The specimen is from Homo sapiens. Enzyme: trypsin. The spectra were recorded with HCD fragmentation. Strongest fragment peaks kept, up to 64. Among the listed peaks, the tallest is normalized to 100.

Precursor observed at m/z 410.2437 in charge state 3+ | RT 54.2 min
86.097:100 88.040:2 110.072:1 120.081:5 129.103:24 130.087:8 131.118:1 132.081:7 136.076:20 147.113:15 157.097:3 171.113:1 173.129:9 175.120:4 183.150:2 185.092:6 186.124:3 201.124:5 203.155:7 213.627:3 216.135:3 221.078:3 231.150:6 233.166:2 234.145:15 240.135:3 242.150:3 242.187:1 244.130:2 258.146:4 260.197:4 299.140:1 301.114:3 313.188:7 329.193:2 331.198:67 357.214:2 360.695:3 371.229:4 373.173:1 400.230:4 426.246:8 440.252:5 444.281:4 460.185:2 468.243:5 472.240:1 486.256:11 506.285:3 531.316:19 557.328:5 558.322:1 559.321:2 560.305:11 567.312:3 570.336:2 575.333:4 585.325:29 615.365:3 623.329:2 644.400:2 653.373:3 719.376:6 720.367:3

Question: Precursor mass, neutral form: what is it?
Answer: The m/z less the proton mass (1.00728), all multiplied by 3, is 1227.709 Da.

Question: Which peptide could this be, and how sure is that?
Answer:
#1 KEIDVISIPSK (confident)

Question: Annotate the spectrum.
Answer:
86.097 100 imm. L/I
88.040 2 imm. D
110.072 1 n/a
120.081 5 n/a
129.103 24 y1-H2O
130.087 8 y1-NH3
131.118 1 n/a
132.081 7 n/a
136.076 20 n/a
147.113 15 y1
157.097 3 y3-H2O²⁺
171.113 1 n/a
173.129 9 int. IS-CO
175.120 4 n/a
183.150 2 n/a
185.092 6 int. PS
186.124 3 n/a
201.124 5 int. IS
203.155 7 n/a
213.627 3 n/a
216.135 3 y2-H2O
221.078 3 n/a
231.150 6 n/a
233.166 2 n/a
234.145 15 y2
240.135 3 b2-H2O
242.150 3 n/a
242.187 1 n/a
244.130 2 n/a
258.146 4 b2
260.197 4 n/a
299.140 1 n/a
301.114 3 n/a
313.188 7 y3-H2O
329.193 2 n/a
331.198 67 y3
357.214 2 n/a
360.695 3 n/a
371.229 4 b3
373.173 1 n/a
400.230 4 n/a
426.246 8 n/a
440.252 5 n/a
444.281 4 y4
460.185 2 n/a
468.243 5 b4-H2O
472.240 1 n/a
486.256 11 b4
506.285 3 n/a
531.316 19 y5
557.328 5 a5
558.322 1 n/a
559.321 2 n/a
560.305 11 n/a
567.312 3 b5-H2O
570.336 2 n/a
575.333 4 n/a
585.325 29 b5
615.365 3 n/a
623.329 2 n/a
644.400 2 y6
653.373 3 n/a
719.376 6 n/a
720.367 3 n/a

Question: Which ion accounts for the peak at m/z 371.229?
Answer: The m/z 371.229 peak is b3, meaning the first 3 residues (KEI), charge 1+.

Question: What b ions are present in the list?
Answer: b2, b3, b4 and b5.

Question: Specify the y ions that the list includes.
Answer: y1, y2, y3, y4, y5 and y6.

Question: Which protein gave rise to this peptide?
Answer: Kinesin-like protein KIF2C (KIF2C, Q99661), residues 276 to 286.